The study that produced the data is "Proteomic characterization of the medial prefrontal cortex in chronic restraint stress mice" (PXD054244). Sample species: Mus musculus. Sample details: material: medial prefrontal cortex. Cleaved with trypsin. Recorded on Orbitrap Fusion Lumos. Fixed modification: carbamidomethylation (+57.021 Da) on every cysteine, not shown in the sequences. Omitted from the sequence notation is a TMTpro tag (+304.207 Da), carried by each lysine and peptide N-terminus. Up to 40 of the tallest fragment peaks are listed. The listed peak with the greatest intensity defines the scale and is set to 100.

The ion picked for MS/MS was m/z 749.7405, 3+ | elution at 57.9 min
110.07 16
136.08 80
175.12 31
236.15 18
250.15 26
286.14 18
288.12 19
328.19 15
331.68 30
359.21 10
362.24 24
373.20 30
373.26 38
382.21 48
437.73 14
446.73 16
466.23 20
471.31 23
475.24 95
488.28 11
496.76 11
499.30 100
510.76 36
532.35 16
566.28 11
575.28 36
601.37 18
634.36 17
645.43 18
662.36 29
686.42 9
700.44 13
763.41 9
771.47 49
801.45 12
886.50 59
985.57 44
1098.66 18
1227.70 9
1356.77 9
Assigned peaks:
immonium H	110.07
immonium Y	136.08
y1	175.12
b2++	250.15
internal VDA	286.14
internal TEG	288.12
internal LVD	328.19
b3++	331.68
b1	362.24
b4-H2O++	373.20
y3	373.26
b4++	382.21
b5-H2O++	437.73
b5++	446.73
b6-H2O++	466.23
b6++	475.24
y4	488.28
b2	499.30
b7++	510.76
b8-H2O++	566.28
b8++	575.28
y5	601.37
a3	634.36
b3	662.36
y6	700.44
b4	763.41
y7	771.47
y8	886.50
y9	985.57
y10	1098.66
y11	1227.70
Sequences that fit:
#1 GHYTEGAELVDAVLDVVR, probability 0.99
Molecular formula: C93[13C]7H160N24[15N]2O32
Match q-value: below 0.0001
Source protein: Tubulin beta-4A chain (Tubb4a, Q9D6F9)
Species: Mus musculus
Observed mass: 2246.200 Da
Residues the ladder does not order: none